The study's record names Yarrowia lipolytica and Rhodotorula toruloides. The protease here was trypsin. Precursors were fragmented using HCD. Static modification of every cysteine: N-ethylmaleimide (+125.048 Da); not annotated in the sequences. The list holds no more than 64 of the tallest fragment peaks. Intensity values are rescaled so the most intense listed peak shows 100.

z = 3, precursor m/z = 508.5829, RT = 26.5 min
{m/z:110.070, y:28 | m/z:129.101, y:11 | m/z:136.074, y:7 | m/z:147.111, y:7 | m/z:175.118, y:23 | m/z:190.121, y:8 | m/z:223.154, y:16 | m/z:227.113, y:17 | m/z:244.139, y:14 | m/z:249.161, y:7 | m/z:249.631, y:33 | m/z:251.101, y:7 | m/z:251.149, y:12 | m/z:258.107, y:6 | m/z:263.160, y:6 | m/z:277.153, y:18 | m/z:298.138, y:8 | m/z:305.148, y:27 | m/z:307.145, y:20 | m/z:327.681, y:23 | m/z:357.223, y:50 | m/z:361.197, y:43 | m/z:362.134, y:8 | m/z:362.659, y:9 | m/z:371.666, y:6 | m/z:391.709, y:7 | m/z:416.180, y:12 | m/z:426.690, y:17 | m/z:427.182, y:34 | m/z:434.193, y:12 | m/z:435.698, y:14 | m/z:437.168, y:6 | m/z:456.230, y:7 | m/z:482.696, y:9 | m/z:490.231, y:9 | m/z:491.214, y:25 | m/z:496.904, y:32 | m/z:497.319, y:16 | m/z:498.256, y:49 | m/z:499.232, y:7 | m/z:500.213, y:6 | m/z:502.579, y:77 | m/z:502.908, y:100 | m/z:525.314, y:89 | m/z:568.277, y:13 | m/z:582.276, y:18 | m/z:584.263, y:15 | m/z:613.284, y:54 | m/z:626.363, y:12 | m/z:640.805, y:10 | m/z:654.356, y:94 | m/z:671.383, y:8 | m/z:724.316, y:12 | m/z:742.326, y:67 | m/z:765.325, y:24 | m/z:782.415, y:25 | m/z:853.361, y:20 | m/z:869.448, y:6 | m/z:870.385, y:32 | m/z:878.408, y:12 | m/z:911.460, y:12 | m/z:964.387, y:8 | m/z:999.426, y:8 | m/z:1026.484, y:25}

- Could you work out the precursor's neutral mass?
  Taking the proton mass 1.00728 off the m/z and then multiplying by 3 gives 1522.727 Da.

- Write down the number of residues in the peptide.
  Peptide length = 12 residues.

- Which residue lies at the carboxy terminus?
  Arginine, R.

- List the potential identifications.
  SRLPAEQEDHWR
Reliability: 99%
Other possibilities: none found

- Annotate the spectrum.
  502.908 -> p-NH3+++ | 654.356 -> b6 | 525.314 -> b5 | 502.579 -> p-H2O+++ | 742.326 -> y5 | 613.284 -> y4 | 357.223 -> b3 | 498.256 -> y3 | 361.197 -> y2 | 427.182 -> y6-NH3++ | 249.631 -> y3++ | 870.385 -> y6 | 110.070 -> imm. H | 782.415 -> b7 | 1026.484 -> b9 | 491.214 -> y7-H2O++ | 175.118 -> y1 | 327.681 -> b6++ | 307.145 -> y4++ | 853.361 -> y6-NH3 | 582.276 -> b10++ | 426.690 -> y6-H2O++ | 227.113 -> b2-NH3 | 497.319 -> a5 | 584.263 -> y9++ | 244.139 -> b2 | 435.698 -> y6++ | 911.460 -> b8 | 626.363 -> a6 | 724.316 -> y5-H2O | 640.805 -> y10++ | 362.659 -> y5-H2O++ | 999.426 -> y7 | 298.138 -> y4-H2O++ | 391.709 -> b7++ | 456.230 -> b8++ | 500.213 -> y7++ | 371.666 -> y5++ | 258.107 -> EQ internal | 263.160 -> b5++

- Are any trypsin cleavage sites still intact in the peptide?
  The number of missed sites is 1: after R2.

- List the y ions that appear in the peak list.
  y1, y2, y3, y4, y5, y6, y7, y9 and y10.

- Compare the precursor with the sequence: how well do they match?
  From the calculated m/z, 508.5832, an error of -0.5 ppm follows.

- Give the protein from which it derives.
  Actin-like ATPase domain-containing protein (Rt10032_c22g6600, A0A511KQF7, Rhodotorula toruloides), residues 903 to 914; it is shared, with other genes numbering 3.